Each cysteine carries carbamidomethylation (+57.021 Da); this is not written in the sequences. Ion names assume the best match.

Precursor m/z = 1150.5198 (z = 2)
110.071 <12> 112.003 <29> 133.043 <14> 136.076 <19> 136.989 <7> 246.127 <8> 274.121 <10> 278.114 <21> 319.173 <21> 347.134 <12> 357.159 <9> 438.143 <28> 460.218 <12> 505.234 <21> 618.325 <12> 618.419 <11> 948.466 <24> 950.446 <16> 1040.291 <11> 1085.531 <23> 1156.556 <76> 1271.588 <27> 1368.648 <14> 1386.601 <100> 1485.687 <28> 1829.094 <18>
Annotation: 110.071 imm(H), 133.043 imm(C(cam)), 136.076 imm(Y), 246.127 internal CL-CO, 274.121 internal CL, 278.114 b2, 319.173 y3, 438.143 b3, 505.234 y5, 618.325 y6, 948.466 y10, 1085.531 y11, 1156.556 y12, 1271.588 y13, 1386.601 y14, 1485.687 y15
Best match: YNCLTYVDDAHSSGVLGESGR [99%]
Monoisotopic mass: 2299.0175 Da
Mass error: +3.3 ppm
Bond coverage: 11 of 20
Order not fixed by the main ion series: Y1-N2, L4-Y6, S12-V15, G17-E18, S19-R21

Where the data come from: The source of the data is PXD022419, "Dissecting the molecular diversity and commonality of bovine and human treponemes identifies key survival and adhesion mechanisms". Recorded for this sample: organism: Treponema pedis; material: cell pellet. Enzyme: trypsin. Run on Q Exactive.